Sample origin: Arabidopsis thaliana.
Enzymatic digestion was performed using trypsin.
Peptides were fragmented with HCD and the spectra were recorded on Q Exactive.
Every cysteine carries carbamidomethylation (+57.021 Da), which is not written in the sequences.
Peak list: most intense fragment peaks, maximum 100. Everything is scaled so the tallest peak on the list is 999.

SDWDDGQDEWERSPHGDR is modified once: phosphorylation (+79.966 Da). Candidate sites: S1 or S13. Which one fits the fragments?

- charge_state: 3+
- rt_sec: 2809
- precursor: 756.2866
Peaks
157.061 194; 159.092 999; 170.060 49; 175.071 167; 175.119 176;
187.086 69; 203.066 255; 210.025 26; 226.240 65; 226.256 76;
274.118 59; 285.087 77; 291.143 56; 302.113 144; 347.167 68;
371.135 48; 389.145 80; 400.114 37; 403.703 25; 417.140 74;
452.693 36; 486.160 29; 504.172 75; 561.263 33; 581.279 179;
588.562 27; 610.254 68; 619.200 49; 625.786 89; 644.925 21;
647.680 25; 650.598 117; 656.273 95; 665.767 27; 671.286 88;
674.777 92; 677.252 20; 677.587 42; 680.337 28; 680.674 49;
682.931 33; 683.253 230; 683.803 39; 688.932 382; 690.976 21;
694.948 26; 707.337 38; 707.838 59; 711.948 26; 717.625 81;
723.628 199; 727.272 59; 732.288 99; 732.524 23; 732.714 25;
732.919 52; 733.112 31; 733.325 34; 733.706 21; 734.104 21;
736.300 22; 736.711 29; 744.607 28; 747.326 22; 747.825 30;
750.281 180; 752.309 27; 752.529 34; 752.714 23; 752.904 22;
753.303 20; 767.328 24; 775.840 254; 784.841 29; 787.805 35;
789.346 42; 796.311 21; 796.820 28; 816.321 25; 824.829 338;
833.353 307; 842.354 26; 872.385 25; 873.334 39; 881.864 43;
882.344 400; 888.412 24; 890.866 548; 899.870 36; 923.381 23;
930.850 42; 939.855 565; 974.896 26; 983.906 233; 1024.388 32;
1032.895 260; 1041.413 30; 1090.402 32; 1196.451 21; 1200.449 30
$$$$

Modification site S13, peptide SDWDDGQDEWERS(ph)PHGDR. S13, not S1, is consistent with y13++ at 824.829, y14++ at 882.344 and y15++ at 939.855.

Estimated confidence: 0.99
Ion assignments:
m/z 159.092: immonium W
m/z 939.855: y15++
m/z 890.866: y15-H3PO4++
m/z 882.344: y14++
m/z 688.932: y16+++
m/z 824.829: y13++
m/z 833.353: y14-H3PO4++
m/z 1032.895: y16++
m/z 203.066: b2
m/z 775.840: y13-H3PO4++
m/z 983.906: y16-H3PO4++
m/z 723.628: precursor-H3PO4+++
m/z 750.281: precursor-H2O+++
m/z 581.279: y5
m/z 175.119: y1
m/z 175.071: a2
m/z 302.113: internal DW
m/z 732.288: y11++
m/z 674.777: y10++
m/z 625.786: y10-H3PO4++
m/z 389.145: b3
m/z 504.172: b4
m/z 417.140: internal DWD
m/z 347.167: y3
m/z 610.254: y9++
m/z 274.118: internal DW-CO
m/z 727.272: y17+++
m/z 291.143: y5++
m/z 619.200: b5
m/z 371.135: b3-H2O
m/z 930.850: y15-H2O++
m/z 873.334: y14-H2O++
m/z 452.693: y7++
m/z 787.805: y12-NH3++
m/z 561.263: y9-H3PO4++
m/z 1024.388: y16-NH3++
m/z 1090.402: y17++
m/z 1041.413: y17-H3PO4++
m/z 747.825: y12-H3PO4++ isotope
m/z 486.160: b4-H2O
m/z 796.820: y12++ isotope
m/z 665.767: y10-H2O++
m/z 816.321: y13-NH3++
m/z 403.703: y7-H3PO4++
m/z 747.326: y12-H3PO4++
m/z 796.311: y12++